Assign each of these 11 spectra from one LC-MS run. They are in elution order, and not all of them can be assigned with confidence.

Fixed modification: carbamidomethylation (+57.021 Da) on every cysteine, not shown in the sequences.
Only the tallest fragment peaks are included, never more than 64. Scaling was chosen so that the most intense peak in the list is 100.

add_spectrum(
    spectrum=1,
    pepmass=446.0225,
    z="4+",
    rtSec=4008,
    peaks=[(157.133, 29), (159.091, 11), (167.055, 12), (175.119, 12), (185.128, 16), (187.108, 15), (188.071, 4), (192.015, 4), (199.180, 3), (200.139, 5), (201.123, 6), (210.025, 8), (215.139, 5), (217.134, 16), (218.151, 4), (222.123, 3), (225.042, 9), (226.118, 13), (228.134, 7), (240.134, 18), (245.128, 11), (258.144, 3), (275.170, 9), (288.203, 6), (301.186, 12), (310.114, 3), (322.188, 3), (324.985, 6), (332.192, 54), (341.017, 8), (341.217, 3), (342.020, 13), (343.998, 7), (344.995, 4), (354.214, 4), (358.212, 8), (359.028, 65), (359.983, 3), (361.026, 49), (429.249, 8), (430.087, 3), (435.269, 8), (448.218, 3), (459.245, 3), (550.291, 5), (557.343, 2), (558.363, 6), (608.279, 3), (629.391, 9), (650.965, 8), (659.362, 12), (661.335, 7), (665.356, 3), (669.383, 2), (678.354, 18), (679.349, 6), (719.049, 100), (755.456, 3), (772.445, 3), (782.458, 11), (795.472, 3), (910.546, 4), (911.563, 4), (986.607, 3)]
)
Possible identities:
1) ALEKPQKPFLAILGGAK, probability 0.90
Chemical formula: C84H141N21O21 | Explained intensity: 26% | Observed mass: 1780.061 Da | Order taken from the database: A1-L2, E3-K7, P8-L10, A16-K17
Annotated peaks:
157.13	a2
185.13	b2
200.14	y2-H2O
201.12	y2-NH3
218.15	y2
228.13	int(LGG)
258.14	y3-NH3
275.17	y3
332.19	y4
341.22	int(ILGG)
354.21	int(KPQ)
358.21	int(PFL)
429.25	int(PFLA)
558.36	y6
629.39	y7
782.46	b15^2
795.47	b7
986.61	y10

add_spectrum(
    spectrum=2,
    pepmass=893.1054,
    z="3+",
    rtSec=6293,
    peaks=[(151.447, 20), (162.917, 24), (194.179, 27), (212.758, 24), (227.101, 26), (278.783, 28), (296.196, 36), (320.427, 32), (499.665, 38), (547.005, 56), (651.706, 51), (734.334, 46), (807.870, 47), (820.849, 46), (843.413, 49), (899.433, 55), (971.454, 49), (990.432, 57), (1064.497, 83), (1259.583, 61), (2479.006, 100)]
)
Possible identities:
1) NFTGRNDANPATHAFVTSPEIVTAF, probability 0.60
2) anything else, probability 0.40
Observed mass: 2676.294 Da
Annotated peaks:
734.33	b14^2
807.87	b15^2
990.43	b9
1064.50	b20^2
1259.58	b12

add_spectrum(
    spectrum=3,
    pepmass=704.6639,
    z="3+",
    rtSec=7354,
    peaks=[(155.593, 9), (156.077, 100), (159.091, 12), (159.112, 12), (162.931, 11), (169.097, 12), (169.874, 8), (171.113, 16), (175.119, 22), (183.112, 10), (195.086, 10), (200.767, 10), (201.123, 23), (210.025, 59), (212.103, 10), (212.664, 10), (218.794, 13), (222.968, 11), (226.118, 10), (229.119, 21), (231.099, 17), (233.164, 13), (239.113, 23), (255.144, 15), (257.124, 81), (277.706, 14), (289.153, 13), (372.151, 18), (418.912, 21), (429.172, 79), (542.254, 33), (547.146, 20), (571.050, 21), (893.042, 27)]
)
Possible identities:
1) GILGYTEDSVVSSDFIGDTH, probability 0.90
Chemical formula: C92H138N22O35 | Explained intensity: 47% | Observed mass: 2110.970 Da | Order taken from the database: G1-I2, L3-F15
Annotated peaks:
156.08	y1
171.11	b2
231.10	int(TE)
239.11	y2-H2O
257.12	y2
372.15	y3
429.17	y4
542.25	y5

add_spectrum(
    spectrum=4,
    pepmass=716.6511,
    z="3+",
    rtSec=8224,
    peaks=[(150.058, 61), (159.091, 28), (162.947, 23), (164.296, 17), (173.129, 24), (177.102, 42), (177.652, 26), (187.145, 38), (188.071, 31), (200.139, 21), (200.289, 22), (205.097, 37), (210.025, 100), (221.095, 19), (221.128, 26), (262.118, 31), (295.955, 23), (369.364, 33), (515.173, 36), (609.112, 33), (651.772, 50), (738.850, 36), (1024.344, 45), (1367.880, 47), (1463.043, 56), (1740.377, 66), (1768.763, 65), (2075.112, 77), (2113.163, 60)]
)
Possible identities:
1) GFGFVTFENPEDAKDAMAAM, probability 0.60
2) anything else, probability 0.40
Observed mass: 2146.931 Da
Annotated peaks:
150.06	y1
177.10	a2
205.10	b2
221.10	y2
262.12	b3

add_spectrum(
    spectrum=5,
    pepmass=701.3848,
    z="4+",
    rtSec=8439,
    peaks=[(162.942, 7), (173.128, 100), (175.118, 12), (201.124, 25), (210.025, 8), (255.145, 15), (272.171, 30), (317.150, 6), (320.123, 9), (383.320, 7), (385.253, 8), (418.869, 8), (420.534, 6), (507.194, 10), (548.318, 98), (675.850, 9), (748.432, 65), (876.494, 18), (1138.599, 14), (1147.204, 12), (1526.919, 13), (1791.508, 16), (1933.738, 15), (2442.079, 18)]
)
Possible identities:
1) SIFDGIQRPLKDINDLTQSIYIPR, probability 0.90
Chemical formula: C126H204N34O38 | Explained intensity: 72% | Observed mass: 2801.510 Da | Order taken from the database: S1-I2, F3-T17, S19-I20
Annotated peaks:
173.13	a2
175.12	y1
201.12	b2
255.15	y2-NH3
272.17	y2
320.12	int(FDG)
385.25	y3
548.32	y4
748.43	y6
876.49	y7

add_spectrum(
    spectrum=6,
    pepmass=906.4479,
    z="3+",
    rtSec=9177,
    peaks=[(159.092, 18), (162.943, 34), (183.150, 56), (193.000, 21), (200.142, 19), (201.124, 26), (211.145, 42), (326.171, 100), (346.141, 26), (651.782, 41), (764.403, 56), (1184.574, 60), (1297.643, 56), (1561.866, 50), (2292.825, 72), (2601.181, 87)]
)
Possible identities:
1) PLDFTFVCPTEIIAFSDKANEFR, probability 0.60
2) anything else, probability 0.40
Observed mass: 2716.322 Da
Annotated peaks:
183.15	a2
211.15	b2
326.17	b3
764.40	y6
1184.57	y10
1297.64	y11

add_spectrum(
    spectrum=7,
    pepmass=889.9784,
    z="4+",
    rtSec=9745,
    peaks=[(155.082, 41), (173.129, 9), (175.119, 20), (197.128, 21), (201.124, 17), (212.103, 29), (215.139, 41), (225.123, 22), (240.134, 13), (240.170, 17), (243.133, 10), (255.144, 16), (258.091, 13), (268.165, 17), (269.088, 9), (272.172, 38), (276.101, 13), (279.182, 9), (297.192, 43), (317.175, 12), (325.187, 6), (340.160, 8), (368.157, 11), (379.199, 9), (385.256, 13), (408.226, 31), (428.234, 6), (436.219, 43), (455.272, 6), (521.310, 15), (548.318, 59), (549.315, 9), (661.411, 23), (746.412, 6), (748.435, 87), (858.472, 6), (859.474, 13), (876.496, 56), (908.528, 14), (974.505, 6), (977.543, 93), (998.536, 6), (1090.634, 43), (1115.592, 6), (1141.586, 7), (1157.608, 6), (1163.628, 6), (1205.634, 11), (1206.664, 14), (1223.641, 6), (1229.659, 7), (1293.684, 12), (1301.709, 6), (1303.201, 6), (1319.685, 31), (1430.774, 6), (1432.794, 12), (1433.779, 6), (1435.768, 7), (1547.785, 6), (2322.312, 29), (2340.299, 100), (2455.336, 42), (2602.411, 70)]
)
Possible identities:
1) ELGPGIMGSIFDGIQRPLKDINDLTQSIYIPR, probability 0.99
Chemical formula: C159H258N42O48S | Explained intensity: 76% | Observed mass: 3555.884 Da | Order taken from the database: E1-L2, G3-I10, G13-K19
Annotated peaks:
155.08	int(GP)
173.13	int(SI-CO)
175.12	y1
201.12	int(SI)
212.10	int(GPG)
215.14	a2
225.12	b2-H2O
243.13	b2
255.14	y2-NH3
258.09	int(MGS-H2O)
268.17	int(LGP)
272.17	y2
276.10	int(MGS)
325.19	int(LGPG)
379.20	b4-H2O
385.26	y3
436.22	b5-H2O
455.27	int(GIQR)
548.32	y4
661.41	y5
748.44	y6
858.47	y7-H2O
859.47	y7-NH3
876.50	y7
977.54	y8
1090.63	y9
1205.63	y10
1301.71	y22^2
1319.69	y11
1432.79	y12
1547.79	y13
2322.31	y20-H2O
2340.30	y20
2455.34	y21
2602.41	y22

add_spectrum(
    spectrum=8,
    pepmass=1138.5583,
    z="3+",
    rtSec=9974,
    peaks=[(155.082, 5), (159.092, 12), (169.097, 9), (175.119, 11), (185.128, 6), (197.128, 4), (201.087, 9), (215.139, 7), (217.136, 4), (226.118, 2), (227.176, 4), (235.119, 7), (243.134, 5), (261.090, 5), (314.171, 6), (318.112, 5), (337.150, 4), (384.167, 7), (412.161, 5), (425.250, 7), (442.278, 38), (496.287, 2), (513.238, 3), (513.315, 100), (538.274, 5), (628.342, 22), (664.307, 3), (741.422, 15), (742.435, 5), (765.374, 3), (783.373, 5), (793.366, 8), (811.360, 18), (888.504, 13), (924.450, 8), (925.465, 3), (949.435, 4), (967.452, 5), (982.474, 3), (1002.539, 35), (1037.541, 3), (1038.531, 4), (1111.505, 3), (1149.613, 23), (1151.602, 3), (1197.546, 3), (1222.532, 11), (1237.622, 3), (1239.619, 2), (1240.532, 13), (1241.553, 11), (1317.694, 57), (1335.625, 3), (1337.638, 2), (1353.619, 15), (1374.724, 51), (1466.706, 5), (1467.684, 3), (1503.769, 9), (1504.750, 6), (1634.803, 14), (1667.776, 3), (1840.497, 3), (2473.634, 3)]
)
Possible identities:
1) EGGWPH(+15.99)FGVGAEILAEIMEGPAFNFLDAPAVR, probability 0.60
2) EGGWP(+15.99)HFGVGAEILAEIMEGPAFNFLDAPAVR, probability 0.35
3) EGGW(+15.99)PHFGVGAEILAEIMEGPAFNFLDAPAVR, probability 0.05
Observed mass: 3412.653 Da
Annotated peaks (best match):
155.08	int(GP)
159.09	imm. W
169.10	int(PA)
175.12	y1
185.13	int(LA)
201.09	int(AE)
215.14	int(EI-CO)
226.12	int(GPA)
227.18	int(IL)
243.13	int(EI)
261.09	int(ME)
314.17	int(AEI)
318.11	int(MEG)
412.16	b4-H2O
425.25	y4-NH3
442.28	y4
496.29	y5-NH3
513.32	y5
628.34	y6
741.42	y7
888.50	y8
1002.54	y9
1111.51	b11
1149.61	y10
1197.55	b23-H2O^2
1222.53	b12-H2O
1240.53	b12
1317.69	y12
1335.63	b13-H2O
1353.62	b13
1374.72	y13
1466.71	b14
1503.77	y14
1634.80	y15

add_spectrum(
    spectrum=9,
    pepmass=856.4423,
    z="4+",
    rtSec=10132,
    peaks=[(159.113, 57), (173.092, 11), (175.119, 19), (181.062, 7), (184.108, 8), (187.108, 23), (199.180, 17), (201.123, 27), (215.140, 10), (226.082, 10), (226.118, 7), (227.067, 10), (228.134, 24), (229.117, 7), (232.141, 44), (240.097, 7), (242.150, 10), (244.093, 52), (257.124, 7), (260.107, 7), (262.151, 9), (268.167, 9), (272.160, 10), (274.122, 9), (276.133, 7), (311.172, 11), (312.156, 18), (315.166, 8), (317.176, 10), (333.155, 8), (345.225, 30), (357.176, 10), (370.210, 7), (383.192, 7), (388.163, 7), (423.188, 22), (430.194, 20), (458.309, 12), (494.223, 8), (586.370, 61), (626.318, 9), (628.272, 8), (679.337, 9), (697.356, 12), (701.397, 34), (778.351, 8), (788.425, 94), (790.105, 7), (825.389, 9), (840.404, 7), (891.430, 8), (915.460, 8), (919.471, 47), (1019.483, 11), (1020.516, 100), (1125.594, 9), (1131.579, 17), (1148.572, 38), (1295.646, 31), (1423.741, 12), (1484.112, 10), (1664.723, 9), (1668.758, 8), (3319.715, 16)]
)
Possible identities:
1) SVQDLTAVVQTLLQQMQDKFQTMSDQIIGR with an M+1 precursor, probability 0.98
Chemical formula: C146H245N41O49S2 | Explained intensity: 75% | Observed mass: 3421.740 Da (M+1 peak) | Order taken from the database: S1-V2, L5-D18
Annotated peaks:
159.11	a2
173.09	int(TA)
175.12	y1
187.11	b2
201.12	int(DL-CO)
215.14	int(LT)
228.13	int(VQ)
229.12	int(DL)
232.14	y2
242.15	int(LQ)
244.09	int(QD)
257.12	int(QQ)
260.11	int(QM)
272.16	int(TAV)
276.13	int(FQ)
315.17	b3
345.23	y3
357.18	int(QDL)
370.21	int(LQQ)
388.16	int(QQM)
430.19	b4
458.31	y4
586.37	y5
626.32	b6-H2O
697.36	b7-H2O
701.40	y6
788.43	y7
919.47	y8
1020.52	y9
1125.59	b11-NH3
1131.58	y19-H2O^2
1148.57	y10
1295.65	y11
1423.74	y12

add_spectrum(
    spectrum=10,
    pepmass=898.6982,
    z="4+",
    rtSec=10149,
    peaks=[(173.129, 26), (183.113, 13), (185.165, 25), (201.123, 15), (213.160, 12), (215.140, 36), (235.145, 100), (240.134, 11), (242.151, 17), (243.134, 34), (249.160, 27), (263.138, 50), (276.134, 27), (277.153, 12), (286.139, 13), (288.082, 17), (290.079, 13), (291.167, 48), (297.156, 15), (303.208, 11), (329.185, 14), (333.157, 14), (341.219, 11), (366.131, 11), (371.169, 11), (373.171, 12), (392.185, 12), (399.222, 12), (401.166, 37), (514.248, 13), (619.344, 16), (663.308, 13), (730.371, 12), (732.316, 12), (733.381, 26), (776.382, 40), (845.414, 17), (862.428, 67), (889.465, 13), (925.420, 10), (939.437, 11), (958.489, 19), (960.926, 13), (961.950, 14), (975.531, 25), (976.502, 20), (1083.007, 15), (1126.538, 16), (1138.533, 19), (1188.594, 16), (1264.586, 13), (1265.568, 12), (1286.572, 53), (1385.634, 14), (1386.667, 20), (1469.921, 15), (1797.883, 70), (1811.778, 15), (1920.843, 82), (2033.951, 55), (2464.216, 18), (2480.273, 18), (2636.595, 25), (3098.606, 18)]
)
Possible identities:
1) VYIDDGLISLQVLEIGSDYLVCEIENGGTLGSK + a sodium ion in place of a proton (+21.982 Da) (site open), probability 0.40
2) anything else, probability 0.60
Observed mass: 3590.764 Da
Annotated peaks:
173.13	int(IS-CO)
183.11	int(IS-H2O)
185.17	int(VL-CO)
201.12	int(IS)
213.16	int(VL)
215.14	int(TL)
235.15	a2
242.15	int(LQ)
243.13	int(LE)
249.16	int(YI-CO)
263.14	b2
277.15	int(YI)
286.14	int(DGL)
288.08	int(DDG)
291.17	y3
329.19	int(SLQ)
341.22	int(LQV)
366.13	int(SDY)
373.17	int(IGSD)
392.19	int(YID)
399.22	int(DGLI)
401.17	int(IDDG)
619.34	y7
663.31	b6
733.38	y8
776.38	b7
845.41	y9-NH3
862.43	y9
889.47	b8
958.49	b9-H2O
960.93	y18^2
976.50	b9
1126.54	y11
1138.53	y21^2
1286.57	y12
1385.63	y13
1920.84	y18
2033.95	y19

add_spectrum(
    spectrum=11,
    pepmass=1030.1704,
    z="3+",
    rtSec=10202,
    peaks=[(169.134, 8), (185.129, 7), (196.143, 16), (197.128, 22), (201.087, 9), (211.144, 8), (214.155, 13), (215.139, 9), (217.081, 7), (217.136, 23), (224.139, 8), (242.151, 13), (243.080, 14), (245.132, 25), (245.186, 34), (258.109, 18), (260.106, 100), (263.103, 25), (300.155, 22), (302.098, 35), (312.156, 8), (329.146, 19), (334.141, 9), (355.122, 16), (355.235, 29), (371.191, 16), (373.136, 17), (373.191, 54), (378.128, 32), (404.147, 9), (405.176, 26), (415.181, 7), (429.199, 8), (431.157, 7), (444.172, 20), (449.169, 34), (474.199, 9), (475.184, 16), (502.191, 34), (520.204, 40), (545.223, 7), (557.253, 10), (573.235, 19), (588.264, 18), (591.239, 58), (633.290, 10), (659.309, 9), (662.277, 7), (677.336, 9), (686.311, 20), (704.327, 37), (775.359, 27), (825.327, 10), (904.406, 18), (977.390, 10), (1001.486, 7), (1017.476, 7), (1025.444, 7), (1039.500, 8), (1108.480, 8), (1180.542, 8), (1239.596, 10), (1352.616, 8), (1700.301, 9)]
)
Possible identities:
1) AAFDDAIAELDTLSEDSYKDSTLIMQLL, probability 0.90
Chemical formula: C135H214N30O50S | Explained intensity: 49% | Observed mass: 3087.489 Da | Order taken from the database: A1-D4, D11-Q26
Annotated peaks:
245.19	y2
300.16	int(DAI)
302.10	int(DDA)
334.14	int(AFD)
355.24	y3-H2O
371.19	int(DAIA)
373.19	int(IMQ)
378.13	int(FDD)
405.18	b4
415.18	int(DDAI)
429.20	int(AELD)
449.17	int(AFDD)
502.19	b5-H2O
520.20	b5
573.24	b6-H2O
591.24	b6
686.31	b7-H2O
704.33	b7
775.36	b8
904.41	b9
1017.48	b10

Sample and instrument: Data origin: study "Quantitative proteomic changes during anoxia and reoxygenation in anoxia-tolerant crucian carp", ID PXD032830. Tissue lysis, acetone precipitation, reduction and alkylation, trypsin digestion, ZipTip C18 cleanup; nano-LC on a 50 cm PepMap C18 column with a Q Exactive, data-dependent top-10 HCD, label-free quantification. Conditions of this sample: organism: Carassius carassius. Enzymatic digestion was performed using trypsin. For these measurements the instrument was Q Exactive.